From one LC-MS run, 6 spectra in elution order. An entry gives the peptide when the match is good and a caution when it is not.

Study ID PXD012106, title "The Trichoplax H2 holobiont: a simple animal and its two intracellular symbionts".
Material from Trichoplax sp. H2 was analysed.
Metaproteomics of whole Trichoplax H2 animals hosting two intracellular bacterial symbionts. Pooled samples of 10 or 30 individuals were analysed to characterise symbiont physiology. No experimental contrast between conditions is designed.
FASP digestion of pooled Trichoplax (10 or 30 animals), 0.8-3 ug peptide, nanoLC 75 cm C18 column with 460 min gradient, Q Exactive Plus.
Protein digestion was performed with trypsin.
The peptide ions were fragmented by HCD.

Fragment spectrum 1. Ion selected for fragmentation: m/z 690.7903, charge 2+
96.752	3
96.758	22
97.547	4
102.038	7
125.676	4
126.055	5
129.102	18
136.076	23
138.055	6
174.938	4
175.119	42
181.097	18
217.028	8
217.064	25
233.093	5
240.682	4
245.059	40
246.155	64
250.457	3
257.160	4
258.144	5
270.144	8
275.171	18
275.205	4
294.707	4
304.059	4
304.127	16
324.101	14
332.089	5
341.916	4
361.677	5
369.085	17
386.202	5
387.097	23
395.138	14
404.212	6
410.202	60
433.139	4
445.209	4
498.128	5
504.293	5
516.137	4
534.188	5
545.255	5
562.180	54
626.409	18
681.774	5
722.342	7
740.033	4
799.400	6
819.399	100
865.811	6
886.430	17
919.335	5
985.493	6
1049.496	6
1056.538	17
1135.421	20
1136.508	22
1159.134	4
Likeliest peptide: unknown

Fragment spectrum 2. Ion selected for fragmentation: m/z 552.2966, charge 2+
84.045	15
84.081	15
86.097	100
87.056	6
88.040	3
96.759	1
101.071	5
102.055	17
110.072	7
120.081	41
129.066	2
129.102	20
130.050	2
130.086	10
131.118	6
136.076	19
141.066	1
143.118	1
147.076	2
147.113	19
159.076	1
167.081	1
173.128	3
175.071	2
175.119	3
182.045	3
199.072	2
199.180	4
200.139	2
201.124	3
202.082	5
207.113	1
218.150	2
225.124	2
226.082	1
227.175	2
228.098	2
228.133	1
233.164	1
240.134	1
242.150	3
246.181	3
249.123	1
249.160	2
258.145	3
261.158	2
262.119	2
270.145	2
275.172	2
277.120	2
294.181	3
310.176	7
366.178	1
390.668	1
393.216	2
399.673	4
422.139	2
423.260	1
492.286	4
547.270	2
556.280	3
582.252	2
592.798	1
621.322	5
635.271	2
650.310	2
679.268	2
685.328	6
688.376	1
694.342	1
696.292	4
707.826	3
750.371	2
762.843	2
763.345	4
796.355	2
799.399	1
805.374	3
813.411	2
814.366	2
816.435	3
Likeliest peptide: SSIQQWVQK (leaning)
Interpreted peaks: 147.113 (y1); 275.172 (y2); 688.376 (y5); 816.435 (y6); 175.071 (b2); 129.102 (y1-H2O); 130.086 (y1-NH3); 258.145 (y2-NH3); 270.145 (b3-H2O); 147.076 (a2); 84.045 (imm(Q-NH3)); 84.081 (imm(K-NH3)); 86.097 (imm(L/I)); 101.071 (imm(Q))

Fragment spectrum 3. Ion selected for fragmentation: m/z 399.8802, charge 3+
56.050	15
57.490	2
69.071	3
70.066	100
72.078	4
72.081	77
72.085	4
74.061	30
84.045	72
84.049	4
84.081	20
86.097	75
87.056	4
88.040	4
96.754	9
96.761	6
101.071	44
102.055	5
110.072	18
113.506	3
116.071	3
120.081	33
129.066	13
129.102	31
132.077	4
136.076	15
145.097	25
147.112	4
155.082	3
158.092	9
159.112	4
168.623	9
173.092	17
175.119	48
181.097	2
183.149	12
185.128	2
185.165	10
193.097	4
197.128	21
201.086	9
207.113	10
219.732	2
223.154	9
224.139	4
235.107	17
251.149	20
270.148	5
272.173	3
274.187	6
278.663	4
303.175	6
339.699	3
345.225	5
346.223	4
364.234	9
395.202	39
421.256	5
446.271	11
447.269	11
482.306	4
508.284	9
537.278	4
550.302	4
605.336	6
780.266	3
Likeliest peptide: TAEAFKEFVR (fairly confident)
Explained intensity: 36%
Interpreted peaks: 175.119 (y1); 274.187 (y2); 421.256 (y3); 550.302 (y4); 339.699 (y5^2); 173.092 (b2); 158.092 (y1-NH3); 155.082 (b2-H2O); 74.061 (a1); 145.097 (a2); 72.081 (imm(V)); 84.045 (imm(E-H2O)); 84.081 (imm(K-NH3)); 102.055 (imm(E)); 120.081 (imm(F))
Probable co-eluting peptide: HLITQPLGYR (3+), giving 251.149 (b2); 364.234 (b3); 395.202 (y3); 508.284 (y4); 605.336 (y5)

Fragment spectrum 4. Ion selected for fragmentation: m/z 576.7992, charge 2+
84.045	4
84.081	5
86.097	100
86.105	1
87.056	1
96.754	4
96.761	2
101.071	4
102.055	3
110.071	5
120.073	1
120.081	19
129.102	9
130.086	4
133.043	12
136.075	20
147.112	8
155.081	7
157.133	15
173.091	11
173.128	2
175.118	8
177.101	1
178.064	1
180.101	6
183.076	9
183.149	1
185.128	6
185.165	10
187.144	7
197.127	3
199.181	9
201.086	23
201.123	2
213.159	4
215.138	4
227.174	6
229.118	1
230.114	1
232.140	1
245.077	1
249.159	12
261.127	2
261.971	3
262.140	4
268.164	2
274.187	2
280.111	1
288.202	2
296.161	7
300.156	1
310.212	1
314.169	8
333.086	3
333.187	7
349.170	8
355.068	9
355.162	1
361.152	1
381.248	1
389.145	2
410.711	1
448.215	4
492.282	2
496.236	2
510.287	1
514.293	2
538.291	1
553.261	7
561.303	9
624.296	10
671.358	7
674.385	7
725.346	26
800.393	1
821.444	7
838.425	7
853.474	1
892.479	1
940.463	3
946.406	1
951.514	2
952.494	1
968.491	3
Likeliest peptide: EALLTAGFSDK at M+1 (fairly confident)
Explained intensity: 63%
Interpreted peaks: 147.112 (y1); 262.140 (y2); 349.170 (y3); 496.236 (y4); 553.261 (y5); 624.296 (y6); 725.346 (y7); 838.425 (y8); 951.514 (y9); 201.086 (b2); 314.169 (b3); 129.102 (y1-H2O); 130.086 (y1-NH3); 410.711 (y8-H2O^2); 183.076 (b2-H2O); 296.161 (b3-H2O); 510.287 (b5-H2O); 102.055 (a1); 173.091 (a2); 157.133 (int. AL-CO); 185.128 (int. AL); 187.144 (int. LT-CO); 197.127 (int. LT-H2O); 199.181 (int. LL-CO); 215.138 (int. LT); 227.174 (int. LL); 230.114 (int. TAG); 84.045 (imm(E-H2O)); 84.081 (imm(K-NH3)); 86.097 (imm(L/I)); 120.081 (imm(F))
Probable co-eluting peptide: GDC[+57.0215]FILDTGR (2+), giving 175.118 (y1); 232.140 (y2); 333.086 (b3); 333.187 (y3); 448.215 (y4); 674.385 (y6); 821.444 (y7)

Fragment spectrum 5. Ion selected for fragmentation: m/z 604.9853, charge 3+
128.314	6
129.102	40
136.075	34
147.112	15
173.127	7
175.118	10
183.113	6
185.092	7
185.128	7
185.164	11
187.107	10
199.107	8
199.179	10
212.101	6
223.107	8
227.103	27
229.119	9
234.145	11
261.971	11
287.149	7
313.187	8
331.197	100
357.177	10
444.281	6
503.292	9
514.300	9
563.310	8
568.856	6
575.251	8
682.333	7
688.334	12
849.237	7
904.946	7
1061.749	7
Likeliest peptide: unidentified

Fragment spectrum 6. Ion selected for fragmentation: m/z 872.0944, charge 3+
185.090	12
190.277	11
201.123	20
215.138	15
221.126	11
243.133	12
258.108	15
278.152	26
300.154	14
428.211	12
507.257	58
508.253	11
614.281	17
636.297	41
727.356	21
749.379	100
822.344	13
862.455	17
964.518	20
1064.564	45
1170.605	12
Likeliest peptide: unidentified